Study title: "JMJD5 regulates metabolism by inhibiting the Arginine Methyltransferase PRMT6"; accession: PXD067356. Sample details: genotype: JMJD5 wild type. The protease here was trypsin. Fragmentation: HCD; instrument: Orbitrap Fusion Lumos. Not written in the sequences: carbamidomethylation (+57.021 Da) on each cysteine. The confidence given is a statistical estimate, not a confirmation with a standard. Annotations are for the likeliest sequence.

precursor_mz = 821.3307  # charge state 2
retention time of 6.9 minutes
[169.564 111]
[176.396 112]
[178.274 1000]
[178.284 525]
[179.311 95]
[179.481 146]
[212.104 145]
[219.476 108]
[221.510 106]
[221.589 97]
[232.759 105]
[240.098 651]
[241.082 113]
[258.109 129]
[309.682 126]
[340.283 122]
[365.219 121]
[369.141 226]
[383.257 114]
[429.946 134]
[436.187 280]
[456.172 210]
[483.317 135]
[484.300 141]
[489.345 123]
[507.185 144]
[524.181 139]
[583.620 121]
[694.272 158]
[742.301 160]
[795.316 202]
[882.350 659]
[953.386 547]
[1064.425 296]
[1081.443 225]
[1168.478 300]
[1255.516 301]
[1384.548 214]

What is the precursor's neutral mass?
1640.647 Da. Working: subtract the proton mass 1.00728 from the m/z, then multiply by 2.

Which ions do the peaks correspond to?
240.10 = b2-H2O | 241.08 = b2-NH3 | 258.11 = b2 | 369.14 = b3-H2O | 436.19 = y3 | 456.17 = b4-H2O | 694.27 = y5 | 742.30 = b7-H2O | 795.32 = y6 | 882.35 = y7 | 953.39 = y8 | 1064.43 = y9-NH3 | 1081.44 = y9 | 1168.48 = y10 | 1255.52 = y11 | 1384.55 = y12

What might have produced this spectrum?
1) EQESSQASTEECEK (99%)